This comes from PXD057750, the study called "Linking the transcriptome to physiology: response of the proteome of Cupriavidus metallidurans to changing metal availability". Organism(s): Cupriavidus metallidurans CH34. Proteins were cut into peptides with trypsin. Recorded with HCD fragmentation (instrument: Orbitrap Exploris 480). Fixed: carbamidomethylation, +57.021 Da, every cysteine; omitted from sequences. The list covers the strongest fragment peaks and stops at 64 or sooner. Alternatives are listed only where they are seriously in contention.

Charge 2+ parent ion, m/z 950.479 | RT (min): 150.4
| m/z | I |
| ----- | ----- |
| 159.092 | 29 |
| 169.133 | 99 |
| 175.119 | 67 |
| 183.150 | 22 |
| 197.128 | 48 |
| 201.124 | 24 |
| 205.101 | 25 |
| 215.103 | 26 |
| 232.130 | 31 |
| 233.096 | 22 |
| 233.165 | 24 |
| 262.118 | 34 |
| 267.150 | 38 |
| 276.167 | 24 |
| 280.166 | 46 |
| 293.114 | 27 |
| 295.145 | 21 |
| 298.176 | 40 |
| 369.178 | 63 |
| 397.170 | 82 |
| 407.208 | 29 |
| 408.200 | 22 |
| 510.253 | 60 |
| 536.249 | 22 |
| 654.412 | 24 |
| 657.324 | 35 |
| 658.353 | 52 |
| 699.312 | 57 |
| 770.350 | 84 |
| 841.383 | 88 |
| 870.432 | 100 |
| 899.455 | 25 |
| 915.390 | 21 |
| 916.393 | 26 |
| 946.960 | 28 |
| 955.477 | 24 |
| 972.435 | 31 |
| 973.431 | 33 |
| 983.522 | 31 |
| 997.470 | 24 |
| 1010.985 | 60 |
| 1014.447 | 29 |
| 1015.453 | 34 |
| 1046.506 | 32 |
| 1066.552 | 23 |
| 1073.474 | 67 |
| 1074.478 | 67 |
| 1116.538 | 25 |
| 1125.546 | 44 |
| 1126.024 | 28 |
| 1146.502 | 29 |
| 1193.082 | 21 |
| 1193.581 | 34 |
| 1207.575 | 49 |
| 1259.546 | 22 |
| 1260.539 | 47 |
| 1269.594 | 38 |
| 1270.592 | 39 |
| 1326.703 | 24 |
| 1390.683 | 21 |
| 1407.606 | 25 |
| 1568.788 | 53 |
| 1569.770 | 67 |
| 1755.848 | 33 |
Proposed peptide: (-17.03)-QADVIFLM(+15.99)LPDTPDVAR (probable)
Modified residues: cyclisation to pyroglutamate on the N-terminus and oxidation on M8
Formula: C85H134N20O27S
Theoretical neutral mass: 1898.9448 Da
Backbone bonds with an ion: 7 of 16
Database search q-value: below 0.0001
Protein's organism: Cupriavidus metallidurans
Order taken from the database: Q1-V4, L7-M8, P10-D11, T12-A16
Ions assigned: {"175.119": "y1", "658.353": "y6", "870.432": "y8", "983.522": "y9", "1390.683": "y12", "397.170": "b4", "510.253": "b5", "657.324": "b6", "1066.552": "y10-CH4SO", "1326.703": "y12-CH4SO", "369.178": "a4"}
Likely also present: FFTFLSRPEIQSDWHQATGYLPVTMAAYEMTR (4+, m/z 949.21): y2 276.167, b2 295.145, y3 407.208, y4 536.249, y5 699.312, y6 770.350, y7 841.383, y9 1073.474, y11 1269.594